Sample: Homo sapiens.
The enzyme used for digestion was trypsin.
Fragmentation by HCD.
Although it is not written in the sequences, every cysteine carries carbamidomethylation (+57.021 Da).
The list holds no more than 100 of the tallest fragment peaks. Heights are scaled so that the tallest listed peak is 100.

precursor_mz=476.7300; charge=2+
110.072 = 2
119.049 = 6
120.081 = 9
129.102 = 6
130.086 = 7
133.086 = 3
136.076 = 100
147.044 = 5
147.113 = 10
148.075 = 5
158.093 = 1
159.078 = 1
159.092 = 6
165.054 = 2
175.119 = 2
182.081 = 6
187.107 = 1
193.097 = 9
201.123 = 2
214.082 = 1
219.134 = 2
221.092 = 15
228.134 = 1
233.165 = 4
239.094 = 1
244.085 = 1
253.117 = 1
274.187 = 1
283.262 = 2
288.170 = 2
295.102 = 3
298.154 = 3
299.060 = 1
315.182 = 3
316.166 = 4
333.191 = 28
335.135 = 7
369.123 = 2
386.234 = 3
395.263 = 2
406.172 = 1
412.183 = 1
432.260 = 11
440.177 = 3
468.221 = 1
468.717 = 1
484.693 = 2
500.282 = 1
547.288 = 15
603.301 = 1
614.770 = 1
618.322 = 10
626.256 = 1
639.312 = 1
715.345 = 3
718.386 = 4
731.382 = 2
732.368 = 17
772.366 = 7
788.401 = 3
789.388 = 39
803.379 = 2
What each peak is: y1 +K (147.113), y2 +W (333.191), y3 +V (432.260), y4 +N[Deamidated] (547.288), y5 +A (618.322), y6 +N (732.368), y7 +G (789.388), b2 +YG (221.092), b3 +N (335.135), b4 +A (406.172), y1-H2O (129.102), y1-NH3 (130.086), y2-H2O (315.182), y2-NH3 (316.166), y6-NH3 (715.345), y7-NH3 (772.366), a2 (193.097), p-NH3++ (468.221), Imm-Y (136.076), Imm-W (159.092)
Ranked matches:
1) YGNAN[Deamidated]VWK (confidence 99%)
Chemical formula: C44H61N11O13; Calculated monoisotopic mass: 951.4450 Da; Matched intensity: 75%; Backbone bonds with an ion: 7 of 7